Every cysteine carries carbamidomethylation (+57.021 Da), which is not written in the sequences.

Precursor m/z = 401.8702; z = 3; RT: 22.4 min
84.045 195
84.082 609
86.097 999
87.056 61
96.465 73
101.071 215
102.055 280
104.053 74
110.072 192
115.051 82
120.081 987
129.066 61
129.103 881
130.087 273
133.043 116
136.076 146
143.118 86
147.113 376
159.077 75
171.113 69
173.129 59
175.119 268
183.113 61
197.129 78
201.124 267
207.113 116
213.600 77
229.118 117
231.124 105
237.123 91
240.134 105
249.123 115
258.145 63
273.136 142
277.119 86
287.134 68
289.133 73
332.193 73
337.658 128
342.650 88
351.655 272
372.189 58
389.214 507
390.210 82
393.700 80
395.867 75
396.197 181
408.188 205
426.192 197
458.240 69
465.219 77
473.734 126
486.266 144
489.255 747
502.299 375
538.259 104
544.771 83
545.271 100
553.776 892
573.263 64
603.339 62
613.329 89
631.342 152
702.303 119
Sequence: CKHFELGGQK
Confidence in the match: 99%
Modifications: only the fixed ones
Formula: C52H82N16O15S
Error: +1.8 ppm
Intensity explained: 64%
Bond coverage: 8 of 9
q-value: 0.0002
Measured neutral mass: 1202.589 Da
Order not fixed by the main ion series: C1-K2
Explained peaks:
84.045 195 E-H2O immonium
84.082 609 K-NH3 immonium
86.097 999 L/I immonium
87.056 61 GG-CO internal
96.465 73 ?
101.071 215 Q immonium
102.055 280 E immonium
104.053 74 ?
110.072 192 H immonium
115.051 82 GG internal
120.081 987 F immonium
129.066 61 ?
129.103 881 y1-H2O
130.087 273 y1-NH3
133.043 116 a1
136.076 146 ?
143.118 86 LG-CO internal
147.113 376 y1
159.077 75 ?
171.113 69 LG internal
173.129 59 ?
175.119 268 ?
183.113 61 ?
197.129 78 ?
201.124 267 ?
207.113 116 ?
213.600 77 b3^2+
229.118 117 ?
231.124 105 ?
237.123 91 ?
240.134 105 ?
249.123 115 FE-CO internal
258.145 63 y2-NH3
273.136 142 ?
277.119 86 FE internal
287.134 68 b4^2+
289.133 73 b2
332.193 73 y3
337.658 128 ?
342.650 88 b5-H2O^2+
351.655 272 b5^2+
372.189 58 y4-NH3
389.214 507 y4
390.210 82 ?
393.700 80 ?
395.867 75 precursor-H2O^3+
396.197 181 precursor-NH3^3+
408.188 205 ?
426.192 197 b3
458.240 69 y8^2+
465.219 77 b8^2+
473.734 126 ?
486.266 144 ?
489.255 747 ?
502.299 375 y5
538.259 104 ?
544.771 83 ?
545.271 100 ?
553.776 892 ?
573.263 64 b4
603.339 62 ?
613.329 89 y6-H2O
631.342 152 y6
702.303 119 b5

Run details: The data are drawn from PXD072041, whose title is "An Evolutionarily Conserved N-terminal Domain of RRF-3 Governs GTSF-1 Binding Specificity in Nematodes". Species in the dataset: Caenorhabditis briggsae and Pristionchus pacificus. Sample conditions: material: whole animals (gravid adults); genotype: wild type; treatment: IgG control (rabbit IgG); time: adult; extract: immunoprecipitation. Proteins were proteolysed with trypsin. Data were collected with HCD fragmentation on Q Exactive Plus.